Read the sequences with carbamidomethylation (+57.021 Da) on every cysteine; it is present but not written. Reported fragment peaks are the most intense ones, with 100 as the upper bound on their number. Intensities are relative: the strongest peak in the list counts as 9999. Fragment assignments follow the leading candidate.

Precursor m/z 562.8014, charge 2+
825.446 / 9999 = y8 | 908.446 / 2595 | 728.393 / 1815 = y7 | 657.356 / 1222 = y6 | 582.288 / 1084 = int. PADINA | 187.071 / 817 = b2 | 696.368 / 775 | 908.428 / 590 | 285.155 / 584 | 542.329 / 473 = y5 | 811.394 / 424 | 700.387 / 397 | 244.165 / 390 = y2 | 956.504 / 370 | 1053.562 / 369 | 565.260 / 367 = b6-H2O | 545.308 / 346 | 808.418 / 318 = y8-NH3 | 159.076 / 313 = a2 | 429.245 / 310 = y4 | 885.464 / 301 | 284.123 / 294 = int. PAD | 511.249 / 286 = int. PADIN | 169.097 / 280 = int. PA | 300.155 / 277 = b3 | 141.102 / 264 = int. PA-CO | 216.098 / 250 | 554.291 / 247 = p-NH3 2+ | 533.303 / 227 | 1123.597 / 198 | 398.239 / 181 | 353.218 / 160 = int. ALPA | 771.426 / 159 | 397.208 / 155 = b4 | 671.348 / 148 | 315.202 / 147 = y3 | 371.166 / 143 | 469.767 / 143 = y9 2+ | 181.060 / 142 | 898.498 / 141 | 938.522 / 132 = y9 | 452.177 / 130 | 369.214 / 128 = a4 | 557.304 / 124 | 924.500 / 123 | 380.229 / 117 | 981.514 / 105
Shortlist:
#1 DALPADINAPK (0.99)
Mods: none
Chemical formula: C49H81N13O17
Calculated monoisotopic mass: 1123.5873 Da
Share of listed intensity explained: 69%
Cleavages seen: 8 of 10
Organism: Schaalia odontolytica
Neutral mass: 1123.588 Da
Order taken from the database: D1-A2, P10-K11

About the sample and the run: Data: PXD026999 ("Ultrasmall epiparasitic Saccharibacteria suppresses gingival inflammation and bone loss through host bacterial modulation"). The sample under study is from Schaalia odontolytica. The sample: material: cell wall; medium: brain heart infusion (BHI) broth; time: 24 h growth; extract: mutanolysin-released cell wall proteins. The peptides result from digestion with trypsin. The data come from Orbitrap Fusion.